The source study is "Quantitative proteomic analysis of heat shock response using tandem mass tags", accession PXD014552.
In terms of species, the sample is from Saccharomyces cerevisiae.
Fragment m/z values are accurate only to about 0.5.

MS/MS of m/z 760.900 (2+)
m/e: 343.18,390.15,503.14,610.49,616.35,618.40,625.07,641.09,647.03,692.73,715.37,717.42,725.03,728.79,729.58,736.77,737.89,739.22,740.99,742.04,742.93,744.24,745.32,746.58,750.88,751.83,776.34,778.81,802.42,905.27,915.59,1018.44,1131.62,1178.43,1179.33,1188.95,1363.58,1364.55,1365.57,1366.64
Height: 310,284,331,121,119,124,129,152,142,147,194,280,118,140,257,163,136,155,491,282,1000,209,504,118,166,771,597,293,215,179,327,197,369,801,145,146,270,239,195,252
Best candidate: (tmt)-IC(cam)LEGLSEGASR (99%)
Mods: a TMT 6/10/11-plex tag on the N-terminus and carbamidomethylation on C2 | Molecular formula: C60[13C]4H110N17[15N]O22S | Share of listed intensity explained: 49% | Cleavages seen: 7 of 11 | From protein: Nucleolar pre-ribosomal-associated protein 2 (URB2, P47108)
Annotation: 1178.43 = y11, 751.83 = parent-H2O^2, 776.34 = y8, 745.32 = b4, 1131.62 = b8, 503.14 = b2, 915.59 = b6, 343.18 = b1, 390.15 = y4, 717.42 = a4, 802.42 = b5, 1018.44 = y10, 905.27 = y9, 1179.33 = y11 iso1, 616.35 = b3